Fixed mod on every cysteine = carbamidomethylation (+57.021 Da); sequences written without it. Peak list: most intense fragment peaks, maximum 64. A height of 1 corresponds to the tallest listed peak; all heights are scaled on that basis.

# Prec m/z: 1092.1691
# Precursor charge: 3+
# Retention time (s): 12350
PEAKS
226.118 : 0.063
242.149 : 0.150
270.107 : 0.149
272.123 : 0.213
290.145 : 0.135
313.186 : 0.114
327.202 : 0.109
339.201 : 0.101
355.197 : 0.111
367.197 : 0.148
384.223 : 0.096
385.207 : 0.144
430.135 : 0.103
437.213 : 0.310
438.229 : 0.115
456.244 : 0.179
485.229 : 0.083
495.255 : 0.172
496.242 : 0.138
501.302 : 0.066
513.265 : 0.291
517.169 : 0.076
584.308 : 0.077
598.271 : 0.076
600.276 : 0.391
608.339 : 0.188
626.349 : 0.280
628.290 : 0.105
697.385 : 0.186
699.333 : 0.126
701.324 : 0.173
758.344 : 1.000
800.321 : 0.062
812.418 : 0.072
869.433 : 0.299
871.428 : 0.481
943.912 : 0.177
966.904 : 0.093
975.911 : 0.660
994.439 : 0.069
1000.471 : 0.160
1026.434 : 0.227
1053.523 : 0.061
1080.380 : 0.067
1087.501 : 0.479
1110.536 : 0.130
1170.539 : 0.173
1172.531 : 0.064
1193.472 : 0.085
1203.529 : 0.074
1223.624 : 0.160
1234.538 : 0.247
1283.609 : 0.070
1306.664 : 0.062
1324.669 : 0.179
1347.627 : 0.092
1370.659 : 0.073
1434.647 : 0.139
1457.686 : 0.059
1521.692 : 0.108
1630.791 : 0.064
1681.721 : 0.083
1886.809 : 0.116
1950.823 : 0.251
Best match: EAALQIAGDPSGITPGDCSSLM[Oxidation]SEIGTYFDR - 99%
Modified residues: oxidation on M22 | Monoisotopic mass: 3273.4806 Da | Error: +1.5 ppm | Explained intensity: 87% | Bond coverage: 23 of 30 | Observed mass: 3273.485 Da | Residues whose order the peaks leave open: E1-A3, G8-D9, P10-S11, P15-D17, D30-R31
Annotated peaks:
* 290.145 = y2
* 437.213 = y3
* 600.276 = y4
* 701.324 = y5
* 758.344 = y6
* 871.428 = y7
* 1000.471 = y8
* 1087.501 = y9
* 1234.538 = y10
* 1347.627 = y11
* 1434.647 = y12
* 1521.692 = y13
* 1681.721 = y14
* 1950.823 = y17
* 975.911 = y17^2
* 1026.434 = y18^2
* 1203.529 = y22^2
* 272.123 = b3
* 385.207 = b4
* 513.265 = b5
* 626.349 = b6
* 697.385 = b7
* 869.433 = b9
* 1053.523 = b11
* 1110.536 = b12
* 1223.624 = b13
* 1324.669 = b14
* 1170.539 = y10-CH4SO
* 1370.659 = y12-CH4SO
* 1457.686 = y13-CH4SO
* 1886.809 = y17-CH4SO
* 943.912 = y17-CH4SO^2
* 966.904 = y17-H2O^2
* 994.439 = y18-CH4SO^2
* 367.197 = b4-H2O
* 495.255 = b5-H2O
* 496.242 = b5-NH3
* 608.339 = b6-H2O
* 1306.664 = b14-H2O
* 242.149 = int. LQ
* 270.107 = int. GDP
* 313.186 = int. ALQ
* 355.197 = int. PSGI
* 384.223 = int. AALQ
* 430.135 = int. PGDC
* 456.244 = int. PSGIT
* 517.169 = int. PGDCS

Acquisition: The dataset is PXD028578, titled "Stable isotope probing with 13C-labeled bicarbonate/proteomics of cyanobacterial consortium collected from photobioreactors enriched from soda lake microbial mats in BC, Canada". Digestion protease: trypsin. The fragmentation method was HCD, and the measurements were made on Q Exactive.